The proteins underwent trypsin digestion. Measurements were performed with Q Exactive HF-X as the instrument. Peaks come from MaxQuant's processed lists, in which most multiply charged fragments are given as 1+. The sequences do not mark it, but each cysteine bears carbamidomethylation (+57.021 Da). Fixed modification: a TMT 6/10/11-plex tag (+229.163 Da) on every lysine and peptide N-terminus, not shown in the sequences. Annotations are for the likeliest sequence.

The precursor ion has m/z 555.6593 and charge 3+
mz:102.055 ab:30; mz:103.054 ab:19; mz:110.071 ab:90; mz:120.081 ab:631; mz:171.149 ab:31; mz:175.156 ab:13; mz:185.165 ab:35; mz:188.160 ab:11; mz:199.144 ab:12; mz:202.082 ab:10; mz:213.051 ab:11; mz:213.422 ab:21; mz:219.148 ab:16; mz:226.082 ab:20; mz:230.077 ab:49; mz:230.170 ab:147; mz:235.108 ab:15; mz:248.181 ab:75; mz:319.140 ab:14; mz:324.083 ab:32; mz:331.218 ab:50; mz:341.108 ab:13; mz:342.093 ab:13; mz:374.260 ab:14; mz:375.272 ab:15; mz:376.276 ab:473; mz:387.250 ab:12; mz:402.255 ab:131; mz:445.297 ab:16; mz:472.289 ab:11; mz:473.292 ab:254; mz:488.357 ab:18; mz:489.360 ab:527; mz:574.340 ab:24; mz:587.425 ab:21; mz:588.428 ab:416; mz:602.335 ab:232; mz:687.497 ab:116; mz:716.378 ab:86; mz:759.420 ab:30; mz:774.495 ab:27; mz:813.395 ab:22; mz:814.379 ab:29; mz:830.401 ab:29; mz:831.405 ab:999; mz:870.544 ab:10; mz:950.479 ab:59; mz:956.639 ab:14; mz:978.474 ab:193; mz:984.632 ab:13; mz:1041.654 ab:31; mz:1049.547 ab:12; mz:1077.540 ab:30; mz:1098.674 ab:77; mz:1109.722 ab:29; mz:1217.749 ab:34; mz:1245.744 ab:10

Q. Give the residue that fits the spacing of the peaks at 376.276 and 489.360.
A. Peak-to-peak difference 113.084; matches leucine or isoleucine (L/I), residue mass 113.084.

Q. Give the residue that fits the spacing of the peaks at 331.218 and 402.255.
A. For a gap of 71.037, the match is alanine (A), with residue mass 71.037.

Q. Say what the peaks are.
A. y1+ +K (376.276), y2+ +L (489.360), y3+ +V (588.428), y4+ +V (687.497), b1+ +T (331.218), b2+ +A (402.255), b3+ +A (473.292), b4+ +E (602.335), b5+ +N (716.378), b6+ +D (831.405), b7+ +F (978.474), b8+ +V (1077.540), b6-H2O+ (813.395), b6-NH3+ (814.379), a2+ (374.260), a3+ (445.297), a4+ (574.340), a7+ (950.479), a8+ (1049.547), internal VV-CO (171.149), internal VV (199.144), internal ND-CO (202.082), internal ND (230.077), immonium E (102.055), immonium F (120.081), whole tag (230.170)

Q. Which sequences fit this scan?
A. TAAENDFVVLK - 0.99

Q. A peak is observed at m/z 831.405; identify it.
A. m/z 831.405 = b6+; the first 6 residues (TAAEND), charge 1+.